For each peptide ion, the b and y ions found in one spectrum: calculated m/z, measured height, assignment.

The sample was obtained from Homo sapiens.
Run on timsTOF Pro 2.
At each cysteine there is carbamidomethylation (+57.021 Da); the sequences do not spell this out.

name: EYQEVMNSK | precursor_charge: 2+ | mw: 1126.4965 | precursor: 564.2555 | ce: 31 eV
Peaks
(998.461,63) (y(8))
(835.398,57) (y(7))
(707.339,100) (y(6))
(578.297,59) (y(5))
(550.214,36) (b(4))
(479.228,21) (y(4))
(348.188,43) (y(3))
(293.113,45) (b(2))
(234.145,31) (y(2))

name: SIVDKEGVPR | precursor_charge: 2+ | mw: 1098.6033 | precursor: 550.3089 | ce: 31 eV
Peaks
(925.499,43) (b(9))
(899.495,72) (y(8))
(800.426,61) (y(7))
(685.399,100) (y(6))
(672.356,33) (b(6))
(557.304,38) (y(5))
(428.262,21) (y(4))
(415.219,44) (b(4))
(272.172,39) (y(2))

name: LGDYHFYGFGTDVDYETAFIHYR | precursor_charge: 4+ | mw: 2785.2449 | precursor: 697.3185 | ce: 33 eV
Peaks
(1587.675,20) (b(14))
(1373.580,9) (b(12))
(1314.611,33) (y(10))
(1258.553,35) (b(11))
(1157.505,43) (b(10))
(1101.002,33) (y(18)++)
(1100.484,76) (b(9))
(1036.521,52) (y(8))
(1027.468,51) (y(17)++)
(953.415,62) (b(8))
(945.936,40) (y(16)++)
(907.478,66) (y(7))
(896.394,47) (b(7))
(843.892,53) (y(14)++)
(806.431,59) (y(6))
(764.857,68) (y(12)++)
(735.394,53) (y(5))
(733.330,37) (b(6))
(707.344,64) (y(11)++)
(687.293,86) (b(12)++)
(657.809,57) (y(10)++)
(600.296,72) (y(9)++)
(588.325,88) (y(4))
(586.262,26) (b(5))
(550.745,65) (b(9)++)
(475.241,48) (y(3))
(454.243,100) (y(7)++)
(338.182,49) (y(2))

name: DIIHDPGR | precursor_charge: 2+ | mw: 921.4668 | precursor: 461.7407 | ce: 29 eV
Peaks
(807.447,5) (y(7))
(748.362,9) (b(7))
(694.363,30) (y(6))
(594.288,15) (b(5))
(581.279,75) (y(5))
(479.261,20) (b(4))
(444.220,57) (y(4))
(342.202,6) (b(3))
(329.193,100) (y(3))
(229.118,7) (b(2))

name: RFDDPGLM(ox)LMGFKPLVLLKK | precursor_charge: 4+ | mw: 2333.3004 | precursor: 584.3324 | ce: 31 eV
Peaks
(948.424,81) (b(8))
(810.581,49) (y(7))
(801.389,42) (b(7))
(693.949,69) (y(12)++)
(688.305,72) (b(6))
(534.231,100) (b(4))
(501.376,51) (y(4))
(419.204,43) (b(3))